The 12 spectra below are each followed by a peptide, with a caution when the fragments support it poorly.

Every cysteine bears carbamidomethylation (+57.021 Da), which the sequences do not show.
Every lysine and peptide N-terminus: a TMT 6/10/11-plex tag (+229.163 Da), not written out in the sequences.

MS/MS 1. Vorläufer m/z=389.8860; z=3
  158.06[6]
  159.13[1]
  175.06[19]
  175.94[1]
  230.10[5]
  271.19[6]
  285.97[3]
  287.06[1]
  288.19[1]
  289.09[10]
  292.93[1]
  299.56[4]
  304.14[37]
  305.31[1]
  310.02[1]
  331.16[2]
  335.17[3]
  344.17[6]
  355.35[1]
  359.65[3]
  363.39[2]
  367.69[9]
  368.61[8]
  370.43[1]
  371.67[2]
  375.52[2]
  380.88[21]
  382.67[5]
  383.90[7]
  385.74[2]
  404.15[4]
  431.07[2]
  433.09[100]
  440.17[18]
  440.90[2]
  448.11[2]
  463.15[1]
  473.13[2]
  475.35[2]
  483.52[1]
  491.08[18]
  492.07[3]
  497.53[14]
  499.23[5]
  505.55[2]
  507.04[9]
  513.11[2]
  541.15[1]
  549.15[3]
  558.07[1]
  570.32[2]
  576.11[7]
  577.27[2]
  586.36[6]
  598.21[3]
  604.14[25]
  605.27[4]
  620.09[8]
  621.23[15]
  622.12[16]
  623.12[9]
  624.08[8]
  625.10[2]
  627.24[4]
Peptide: GVLAGHDNR (confidence 99%)
Modified residues: only the fixed ones
Calculated monoisotopic mass: 1166.6359 Da
Mass error: +0.2 ppm
Peak assignments: {"y1": 175.06, "y2": 289.09, "y3": 404.15, "y5": 598.21, "y5++": 299.56, "y6++": 335.17, "b3": 499.23, "b5": 627.24, "b7++": 440.17, "b8++": 497.53, "y1-NH3": 158.06}

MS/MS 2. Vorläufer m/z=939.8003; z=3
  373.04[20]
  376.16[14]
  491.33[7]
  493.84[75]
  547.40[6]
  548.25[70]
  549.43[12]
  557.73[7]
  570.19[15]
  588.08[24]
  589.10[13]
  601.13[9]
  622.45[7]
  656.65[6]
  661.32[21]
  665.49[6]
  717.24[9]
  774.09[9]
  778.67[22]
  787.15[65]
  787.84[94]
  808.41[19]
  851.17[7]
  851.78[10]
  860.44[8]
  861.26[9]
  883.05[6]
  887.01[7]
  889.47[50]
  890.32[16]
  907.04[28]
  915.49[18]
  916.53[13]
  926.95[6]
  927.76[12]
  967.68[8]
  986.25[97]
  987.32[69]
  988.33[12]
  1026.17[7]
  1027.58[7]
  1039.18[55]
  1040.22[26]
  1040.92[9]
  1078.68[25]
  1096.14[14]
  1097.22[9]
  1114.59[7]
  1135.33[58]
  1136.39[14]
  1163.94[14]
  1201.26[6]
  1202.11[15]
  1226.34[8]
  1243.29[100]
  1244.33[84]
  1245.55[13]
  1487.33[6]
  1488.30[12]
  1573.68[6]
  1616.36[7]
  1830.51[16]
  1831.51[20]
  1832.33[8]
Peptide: EMYDDGVGFPFQSQPDLIGDK isolated at M+1 (confidence 99%)
Modified residues: only the fixed ones
Calculated monoisotopic mass: 2815.3780 Da
Organism: Mus musculus
Peak assignments: {"y1": 376.16, "y2": 491.33, "y3": 548.25, "y4": 661.32, "y5": 774.09, "y7": 986.25, "y7++": 493.84, "y8": 1114.59, "y8++": 557.73, "y9": 1201.26, "y9++": 601.13, "y10++": 665.49, "y12": 1573.68, "y12++": 787.84, "y13++": 861.26, "y16++": 967.68, "b5": 883.05, "b7": 1039.18, "b8": 1096.14, "b9": 1243.29, "b11": 1487.33, "b12++": 808.41, "b14": 1830.51, "b17++": 1078.68, "b18++": 1135.33, "b14-H2O++": 907.04, "b13++ or y13-H2O++": 851.78, "y6 or y14++": 889.47, "y19++ or b19++": 1163.94, "y3 iso1": 549.43, "y7 iso1": 987.32, "b7 iso1": 1040.22, "b8 iso1": 1097.22, "b9 iso1": 1244.33, "b14 iso1": 1831.51}

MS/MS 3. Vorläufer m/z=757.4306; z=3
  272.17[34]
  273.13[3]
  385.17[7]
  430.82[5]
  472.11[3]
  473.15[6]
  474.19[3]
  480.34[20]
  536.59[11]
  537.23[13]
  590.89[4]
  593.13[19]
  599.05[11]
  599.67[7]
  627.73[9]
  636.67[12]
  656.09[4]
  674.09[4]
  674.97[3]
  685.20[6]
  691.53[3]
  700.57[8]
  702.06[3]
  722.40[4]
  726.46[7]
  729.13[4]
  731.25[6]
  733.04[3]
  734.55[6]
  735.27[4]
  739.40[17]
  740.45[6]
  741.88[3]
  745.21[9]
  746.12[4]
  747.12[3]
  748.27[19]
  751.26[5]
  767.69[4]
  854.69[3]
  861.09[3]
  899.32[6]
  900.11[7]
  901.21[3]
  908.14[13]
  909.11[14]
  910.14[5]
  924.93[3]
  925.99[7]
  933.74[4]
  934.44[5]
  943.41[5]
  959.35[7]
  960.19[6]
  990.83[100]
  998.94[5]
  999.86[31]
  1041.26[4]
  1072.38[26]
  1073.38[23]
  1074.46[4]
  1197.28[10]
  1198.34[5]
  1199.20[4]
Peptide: SYPGLLVIPQAVQDSSLPR isolated at M+1 (confidence 99%)
Modified residues: only the fixed ones
Calculated monoisotopic mass: 2268.2681 Da
Organism: Mus musculus
Peak assignments: {"y2": 272.17, "y3": 385.17, "y4": 472.11, "y6": 674.09, "y11": 1197.28, "y11++": 599.05, "b7": 959.35, "b8": 1072.38, "b17++": 999.86, "b17-H2O++": 990.83, "b7++ or b2": 480.34, "y11 iso1": 1198.34}

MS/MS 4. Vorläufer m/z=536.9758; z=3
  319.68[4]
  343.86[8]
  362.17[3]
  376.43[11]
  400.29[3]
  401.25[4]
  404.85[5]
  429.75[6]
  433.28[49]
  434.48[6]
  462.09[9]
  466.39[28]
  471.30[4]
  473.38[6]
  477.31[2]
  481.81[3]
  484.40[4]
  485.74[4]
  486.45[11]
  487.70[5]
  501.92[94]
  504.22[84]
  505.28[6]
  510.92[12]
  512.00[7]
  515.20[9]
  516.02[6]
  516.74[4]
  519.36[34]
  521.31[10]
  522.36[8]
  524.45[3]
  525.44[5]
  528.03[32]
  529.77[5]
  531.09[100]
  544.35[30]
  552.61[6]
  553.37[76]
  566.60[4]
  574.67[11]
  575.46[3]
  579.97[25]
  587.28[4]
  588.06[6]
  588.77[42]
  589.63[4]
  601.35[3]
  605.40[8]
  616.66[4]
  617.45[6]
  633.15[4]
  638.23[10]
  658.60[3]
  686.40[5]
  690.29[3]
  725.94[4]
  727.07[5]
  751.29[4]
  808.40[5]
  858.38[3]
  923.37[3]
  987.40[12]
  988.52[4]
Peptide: HVGDLGN(-nh3)VTAGK (confidence 70%)
Peak assignments: {"y2": 433.28, "y3": 504.22, "y4": 605.40, "y6++": 401.25, "y7": 858.38, "y7++": 429.75, "y8++": 486.45, "b2": 466.39, "b4": 638.23, "b5": 751.29, "b6": 808.40, "b6++": 404.85, "b9++": 553.37, "b10++": 588.77, "b11++": 617.45, "y5-H2O": 686.40, "b10-H2O++": 579.97, "y1 or b5++": 376.43, "p-H2O+++": 531.09, "y2 iso1": 434.48}

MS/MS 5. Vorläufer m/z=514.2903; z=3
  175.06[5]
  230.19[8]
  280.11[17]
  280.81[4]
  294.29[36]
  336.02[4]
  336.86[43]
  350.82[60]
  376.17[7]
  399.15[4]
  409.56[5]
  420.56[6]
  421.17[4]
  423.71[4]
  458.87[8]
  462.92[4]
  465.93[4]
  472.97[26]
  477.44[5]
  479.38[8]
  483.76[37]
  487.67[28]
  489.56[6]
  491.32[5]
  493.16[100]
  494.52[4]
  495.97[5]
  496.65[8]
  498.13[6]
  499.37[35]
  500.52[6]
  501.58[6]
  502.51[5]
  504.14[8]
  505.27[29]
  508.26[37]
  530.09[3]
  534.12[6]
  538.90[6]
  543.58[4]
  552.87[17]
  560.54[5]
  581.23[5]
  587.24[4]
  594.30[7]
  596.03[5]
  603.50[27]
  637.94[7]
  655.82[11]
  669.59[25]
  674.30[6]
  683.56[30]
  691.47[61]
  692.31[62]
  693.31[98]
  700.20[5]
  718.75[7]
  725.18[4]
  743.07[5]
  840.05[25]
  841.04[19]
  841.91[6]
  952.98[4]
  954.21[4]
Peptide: KLPFCTCR isolated at M+1 (confidence 99%)
Modified residues: only the fixed ones
Calculated monoisotopic mass: 1538.8467 Da
Organism: Mus musculus
Peak assignments: {"y1": 175.06, "y6": 840.05, "y7++": 477.44, "b1++": 294.29, "b2++": 350.82, "b4++": 472.97, "b5++": 552.87, "b6++": 603.50, "b7++": 683.56, "p-H2O+++": 508.26}

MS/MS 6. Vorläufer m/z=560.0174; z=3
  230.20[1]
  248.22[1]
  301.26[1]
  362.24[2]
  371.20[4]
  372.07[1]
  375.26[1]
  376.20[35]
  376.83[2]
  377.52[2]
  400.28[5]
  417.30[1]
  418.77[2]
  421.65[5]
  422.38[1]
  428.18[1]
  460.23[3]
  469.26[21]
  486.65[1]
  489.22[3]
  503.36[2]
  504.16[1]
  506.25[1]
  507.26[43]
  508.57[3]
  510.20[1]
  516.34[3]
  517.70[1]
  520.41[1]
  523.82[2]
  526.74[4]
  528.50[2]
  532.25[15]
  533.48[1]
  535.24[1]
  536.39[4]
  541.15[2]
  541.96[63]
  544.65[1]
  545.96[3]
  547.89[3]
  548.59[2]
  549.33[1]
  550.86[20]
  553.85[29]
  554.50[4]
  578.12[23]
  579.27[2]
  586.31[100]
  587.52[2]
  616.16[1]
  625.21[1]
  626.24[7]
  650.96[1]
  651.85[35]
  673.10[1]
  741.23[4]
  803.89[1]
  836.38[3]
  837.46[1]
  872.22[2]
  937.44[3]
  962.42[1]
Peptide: GLLLPLTYAMK (confidence 99%)
Modified residues: only the fixed ones
Calculated monoisotopic mass: 1677.0305 Da
Mass error: -0.1 ppm
Organism: Mus musculus
Peak assignments: {"y1": 376.20, "y2": 507.26, "y3": 578.12, "y4": 741.23, "y4++": 371.20, "y5++": 421.65, "y7++": 526.74, "b4": 626.24, "b6": 836.38, "b6++": 418.77, "b7": 937.44, "b8++": 550.86, "b9++": 586.31, "b10++": 651.85, "y2-H2O": 489.22, "b7-H2O++": 460.23, "b8-H2O++": 541.96, "b7++ or y6-H2O++": 469.26, "p-H2O+++": 553.85, "y3 iso1": 579.27, "b6 iso1": 837.46}

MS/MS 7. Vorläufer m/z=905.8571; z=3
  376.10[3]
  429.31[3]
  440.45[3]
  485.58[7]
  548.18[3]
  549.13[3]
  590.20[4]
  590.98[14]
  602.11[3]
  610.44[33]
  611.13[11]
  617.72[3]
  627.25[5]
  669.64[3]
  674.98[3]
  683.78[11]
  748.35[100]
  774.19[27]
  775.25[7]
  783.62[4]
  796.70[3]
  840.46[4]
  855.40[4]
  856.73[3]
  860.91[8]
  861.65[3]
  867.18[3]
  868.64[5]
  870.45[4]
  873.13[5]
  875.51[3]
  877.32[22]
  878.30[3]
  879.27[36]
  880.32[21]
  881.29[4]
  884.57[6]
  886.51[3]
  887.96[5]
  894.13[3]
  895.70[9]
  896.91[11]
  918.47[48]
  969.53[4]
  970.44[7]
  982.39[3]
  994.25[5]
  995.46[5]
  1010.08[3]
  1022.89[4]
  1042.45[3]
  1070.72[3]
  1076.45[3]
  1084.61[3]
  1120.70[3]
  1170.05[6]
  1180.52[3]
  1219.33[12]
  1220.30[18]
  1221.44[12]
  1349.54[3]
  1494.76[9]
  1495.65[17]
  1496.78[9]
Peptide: KGVILPIWEPQDPSFGDK isolated at M+2 (confidence 98%)
Modified residues: only the fixed ones
Calculated monoisotopic mass: 2712.5459 Da
Peak assignments: {"y1": 376.10, "y3": 548.18, "y6": 879.27, "y7": 994.25, "y9": 1219.33, "y9++": 610.44, "b5": 969.53, "b8++": 683.78, "b9": 1494.76, "b9++": 748.35, "b11++": 860.91, "b12++": 918.47, "b14++": 1010.08, "b2-NH3": 627.25, "y6 iso1": 880.32}

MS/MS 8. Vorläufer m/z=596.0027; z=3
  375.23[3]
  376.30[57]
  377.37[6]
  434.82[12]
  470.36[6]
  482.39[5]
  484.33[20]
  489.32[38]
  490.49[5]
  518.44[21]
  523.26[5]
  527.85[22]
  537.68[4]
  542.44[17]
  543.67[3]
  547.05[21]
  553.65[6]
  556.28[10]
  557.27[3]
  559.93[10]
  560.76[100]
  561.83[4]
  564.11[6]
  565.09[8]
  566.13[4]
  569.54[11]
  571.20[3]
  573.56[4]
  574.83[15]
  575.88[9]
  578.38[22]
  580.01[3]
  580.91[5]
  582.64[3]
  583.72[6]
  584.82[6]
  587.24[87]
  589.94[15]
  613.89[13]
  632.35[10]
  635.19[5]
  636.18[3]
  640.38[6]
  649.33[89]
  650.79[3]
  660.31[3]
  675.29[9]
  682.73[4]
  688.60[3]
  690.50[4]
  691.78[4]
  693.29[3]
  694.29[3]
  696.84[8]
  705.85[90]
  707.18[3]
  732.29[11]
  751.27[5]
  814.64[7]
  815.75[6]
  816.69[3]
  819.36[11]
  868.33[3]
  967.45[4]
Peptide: HCILDVSGN(deam)AIK (confidence 99%)
Modified residues: deamidation on N9
Calculated monoisotopic mass: 1784.9861 Da
Mass error: +0.1 ppm
Peak assignments: {"y1": 376.30, "y2": 489.32, "y4": 675.29, "y5": 732.29, "y6": 819.36, "b5": 868.33, "b5++": 434.82, "b6": 967.45, "b6++": 484.33, "b7++": 527.85, "b8++": 556.28, "b9++": 613.89, "b10++": 649.33, "b11++": 705.85, "b11-H2O++": 696.84, "p-H2O+++": 589.94, "y1 iso1": 377.37, "y2 iso1": 490.49}

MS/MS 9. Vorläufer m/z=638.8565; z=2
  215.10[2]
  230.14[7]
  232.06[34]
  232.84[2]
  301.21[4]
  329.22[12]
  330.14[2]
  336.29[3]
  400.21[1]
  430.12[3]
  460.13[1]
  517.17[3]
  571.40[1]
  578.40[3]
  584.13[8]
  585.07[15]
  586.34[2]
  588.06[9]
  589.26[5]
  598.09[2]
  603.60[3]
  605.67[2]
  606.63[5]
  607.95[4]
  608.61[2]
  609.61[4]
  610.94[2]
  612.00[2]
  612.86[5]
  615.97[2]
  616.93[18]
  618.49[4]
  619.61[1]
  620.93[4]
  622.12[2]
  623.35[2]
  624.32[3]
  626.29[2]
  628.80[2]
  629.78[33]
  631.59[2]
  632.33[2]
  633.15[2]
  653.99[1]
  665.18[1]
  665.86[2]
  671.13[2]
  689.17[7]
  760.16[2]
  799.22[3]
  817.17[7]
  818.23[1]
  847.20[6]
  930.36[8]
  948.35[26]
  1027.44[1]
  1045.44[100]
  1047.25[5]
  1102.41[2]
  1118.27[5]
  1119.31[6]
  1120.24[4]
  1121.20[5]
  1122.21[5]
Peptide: VTSATQLN(deam)GR (confidence 99%)
Modified residues: deamidation on N8
Calculated monoisotopic mass: 1275.6986 Da
Mass error: -0.1 ppm
Organism: Mus musculus
Peak assignments: {"y2": 232.06, "y7": 760.16, "y8": 847.20, "y9": 948.35, "b1": 329.22, "b2": 430.12, "b3": 517.17, "b6": 817.17, "b7": 930.36, "b8": 1045.44, "b9": 1102.41, "b6-H2O": 799.22, "a1": 301.21, "y5 or b4": 588.06, "p-H2O++": 629.78, "b6 iso1": 818.23}

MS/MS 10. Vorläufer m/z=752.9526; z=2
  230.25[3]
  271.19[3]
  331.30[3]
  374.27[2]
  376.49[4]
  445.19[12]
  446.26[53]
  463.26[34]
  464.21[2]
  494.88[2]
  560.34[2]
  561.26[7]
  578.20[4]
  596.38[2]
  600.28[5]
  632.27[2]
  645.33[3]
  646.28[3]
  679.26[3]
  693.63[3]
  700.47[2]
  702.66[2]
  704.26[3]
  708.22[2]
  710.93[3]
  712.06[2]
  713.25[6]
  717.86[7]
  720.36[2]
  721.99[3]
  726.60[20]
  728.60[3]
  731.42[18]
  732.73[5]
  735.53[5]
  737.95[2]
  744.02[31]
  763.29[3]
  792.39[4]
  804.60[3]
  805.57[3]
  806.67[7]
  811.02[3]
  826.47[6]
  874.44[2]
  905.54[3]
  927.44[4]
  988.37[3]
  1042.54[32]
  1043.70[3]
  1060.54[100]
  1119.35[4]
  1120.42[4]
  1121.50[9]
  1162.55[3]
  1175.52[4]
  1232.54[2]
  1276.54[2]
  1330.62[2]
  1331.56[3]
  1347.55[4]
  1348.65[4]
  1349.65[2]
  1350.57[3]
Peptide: LQEILTN(deam)SK (confidence 99%)
Modified residues: deamidation on N7
Calculated monoisotopic mass: 1503.8914 Da
Mass error: -0.5 ppm
Organism: Mus musculus
Peak assignments: {"y2": 463.26, "y3": 578.20, "y4": 679.26, "y5": 792.39, "y6": 905.54, "y8": 1162.55, "b3": 600.28, "b4": 713.25, "b5": 826.47, "b6": 927.44, "b7": 1042.54, "y2-H2O": 445.19, "y2-NH3": 446.26, "y3-H2O": 560.34, "y3-NH3": 561.26, "p-H2O++": 744.02, "y2 iso1": 464.21, "b7 iso1": 1043.70}

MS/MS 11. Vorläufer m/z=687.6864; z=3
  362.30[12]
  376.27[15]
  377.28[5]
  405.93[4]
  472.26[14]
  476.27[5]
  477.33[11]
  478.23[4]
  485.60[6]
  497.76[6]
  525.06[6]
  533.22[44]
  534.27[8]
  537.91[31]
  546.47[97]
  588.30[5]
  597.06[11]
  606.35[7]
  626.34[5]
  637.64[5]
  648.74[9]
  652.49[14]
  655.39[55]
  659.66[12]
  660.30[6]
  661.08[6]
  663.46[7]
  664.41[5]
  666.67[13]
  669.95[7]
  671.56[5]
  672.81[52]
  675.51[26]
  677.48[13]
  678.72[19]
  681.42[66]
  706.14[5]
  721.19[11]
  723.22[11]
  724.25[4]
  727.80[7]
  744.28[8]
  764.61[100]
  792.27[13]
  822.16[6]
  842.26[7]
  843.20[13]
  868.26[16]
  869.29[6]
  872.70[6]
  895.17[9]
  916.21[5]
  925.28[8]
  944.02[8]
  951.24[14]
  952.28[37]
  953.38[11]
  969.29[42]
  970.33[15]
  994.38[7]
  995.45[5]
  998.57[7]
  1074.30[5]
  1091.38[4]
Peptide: STDMGFTPPSSPPTRPR isolated at M+1 (confidence 99%)
Modified residues: only the fixed ones
Calculated monoisotopic mass: 2059.0360 Da
Organism: Mus musculus
Peak assignments: {"y5": 626.34, "y6": 723.22, "y6++": 362.30, "y9": 994.38, "y9++": 497.76, "y10": 1091.38, "y10++": 546.47, "y11++": 597.06, "y14++": 764.61, "b3": 533.22, "b5": 721.19, "b6": 868.26, "b7": 969.29, "b15++": 895.17, "y7-H2O": 792.27, "b7-H2O": 951.24, "p-H2O+++": 681.42, "b3 iso1": 534.27, "y6 iso1": 724.25, "b6 iso1": 869.29, "b7 iso1": 970.33, "y9 iso1": 995.45}

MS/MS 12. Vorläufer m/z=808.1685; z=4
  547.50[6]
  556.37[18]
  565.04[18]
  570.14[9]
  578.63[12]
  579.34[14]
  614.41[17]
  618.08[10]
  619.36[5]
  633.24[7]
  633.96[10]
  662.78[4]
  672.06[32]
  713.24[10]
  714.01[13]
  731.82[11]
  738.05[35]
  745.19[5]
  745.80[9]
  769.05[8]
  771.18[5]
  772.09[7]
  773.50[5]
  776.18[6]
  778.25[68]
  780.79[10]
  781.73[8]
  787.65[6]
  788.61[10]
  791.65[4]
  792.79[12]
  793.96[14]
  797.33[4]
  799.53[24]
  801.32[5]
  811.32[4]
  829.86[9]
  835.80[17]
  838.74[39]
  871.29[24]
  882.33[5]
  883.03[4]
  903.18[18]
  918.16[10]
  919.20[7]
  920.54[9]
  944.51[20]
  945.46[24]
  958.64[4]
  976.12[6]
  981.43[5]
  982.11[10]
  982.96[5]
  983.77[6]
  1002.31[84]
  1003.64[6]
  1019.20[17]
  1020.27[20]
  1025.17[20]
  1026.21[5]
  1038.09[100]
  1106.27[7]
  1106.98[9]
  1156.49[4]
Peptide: AW(diox)VWNTHADFADECPKPELLAIR (confidence 60%); AWVW(diox)NTHADFADECPKPELLAIR (confidence 25%)
These differ only in where the modification sits.
Organism: Mus musculus
Peak assignments (first sequence): {"y11++": 778.25, "y12++": 835.80, "y13++": 871.29, "y14++": 944.51, "y15++": 1002.31, "y17++": 1106.27, "y17+++": 738.05, "b8++": 614.41, "b9++": 672.06, "b11++": 780.79, "b12++": 838.74, "b13++": 903.18}

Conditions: Biological source: Mus musculus. Proteins were proteolysed with trypsin. Fragmentation = CID. The fragment scans are low resolution (about ±0.5 m/z).